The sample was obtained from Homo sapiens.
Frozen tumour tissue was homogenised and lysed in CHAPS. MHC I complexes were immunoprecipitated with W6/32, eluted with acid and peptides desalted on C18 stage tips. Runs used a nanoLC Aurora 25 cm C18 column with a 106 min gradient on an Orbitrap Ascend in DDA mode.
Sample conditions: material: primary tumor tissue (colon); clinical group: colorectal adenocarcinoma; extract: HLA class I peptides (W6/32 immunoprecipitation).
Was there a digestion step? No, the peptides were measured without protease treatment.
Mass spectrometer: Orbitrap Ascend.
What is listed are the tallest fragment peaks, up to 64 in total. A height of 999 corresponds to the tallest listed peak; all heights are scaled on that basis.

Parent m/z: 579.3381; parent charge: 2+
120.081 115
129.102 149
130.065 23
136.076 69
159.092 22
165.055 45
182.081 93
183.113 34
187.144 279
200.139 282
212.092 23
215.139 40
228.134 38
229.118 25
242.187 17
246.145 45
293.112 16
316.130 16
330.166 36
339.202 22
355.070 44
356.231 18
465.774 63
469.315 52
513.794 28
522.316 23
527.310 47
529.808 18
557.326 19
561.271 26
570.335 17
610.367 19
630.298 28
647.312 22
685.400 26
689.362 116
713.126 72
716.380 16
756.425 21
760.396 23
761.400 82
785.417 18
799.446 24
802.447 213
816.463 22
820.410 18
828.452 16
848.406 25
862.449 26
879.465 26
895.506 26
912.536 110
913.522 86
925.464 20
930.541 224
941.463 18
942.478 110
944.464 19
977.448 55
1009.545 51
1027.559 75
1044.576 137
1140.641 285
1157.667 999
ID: NLKIKWENL (confident, 99%)
PTMs: none
Formula: C54H88N14O14
Precursor mass error: +1.0 ppm
Bonds covered: 7 of 8
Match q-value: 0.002
Order taken from the database: W6-E7
Annotated peaks: 159.092 = imm. W, 200.139 = a2, 228.134 = b2, 229.118 = y2-NH3, 246.145 = y2, 339.202 = b3-NH3, 356.231 = b3, 465.774 = y7²⁺, 469.315 = b4, 513.794 = b8²⁺, 522.316 = y8²⁺, 561.271 = y4, 570.335 = prec-H2O²⁺, 689.362 = y5, 785.417 = y6-NH3, 802.447 = y6, 895.506 = b7-NH3, 912.536 = b7, 913.522 = y7-NH3, 930.541 = y7, 1009.545 = b8-NH3, 1157.667 = prec